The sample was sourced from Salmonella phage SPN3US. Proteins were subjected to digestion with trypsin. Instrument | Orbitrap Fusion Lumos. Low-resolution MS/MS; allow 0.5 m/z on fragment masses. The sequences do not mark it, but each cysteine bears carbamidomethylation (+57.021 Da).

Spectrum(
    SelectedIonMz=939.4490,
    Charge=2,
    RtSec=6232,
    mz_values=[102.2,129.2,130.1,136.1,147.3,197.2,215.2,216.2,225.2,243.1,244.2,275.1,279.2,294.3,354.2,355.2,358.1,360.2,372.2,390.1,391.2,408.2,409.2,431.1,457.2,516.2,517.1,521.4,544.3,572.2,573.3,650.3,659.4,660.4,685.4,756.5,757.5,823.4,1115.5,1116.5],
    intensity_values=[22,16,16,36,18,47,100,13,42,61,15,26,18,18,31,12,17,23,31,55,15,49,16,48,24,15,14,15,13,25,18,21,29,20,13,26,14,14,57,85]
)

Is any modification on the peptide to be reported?
None to report.

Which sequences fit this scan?
EIEYDIPFDAIDYFK (confidence 0.99)

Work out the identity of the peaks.
102.2 a1
129.2 y1-H2O
130.1 y1-NH3
136.1 Y immonium
147.3 y1
215.2 a2
225.2 b2-H2O
243.1 b2
294.3 y2
354.2 b3-H2O
372.2 b3
457.2 y3
572.2 y4
650.3 b5
685.4 y5
756.5 y6
757.5 y6 iso1
1115.5 y9

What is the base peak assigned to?
At m/z 215.2 the ion is a2, which denotes the first 2 residues (EI), charge 1+, minus CO.

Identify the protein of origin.
Uncharacterized protein (SPN3US_0169, G5DER2), residues 1078 to 1092.

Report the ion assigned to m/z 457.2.
m/z 457.2 is identified as y3, representing the last 3 residues (YFK), charge 1+.

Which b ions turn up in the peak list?
b2, b3 and b5.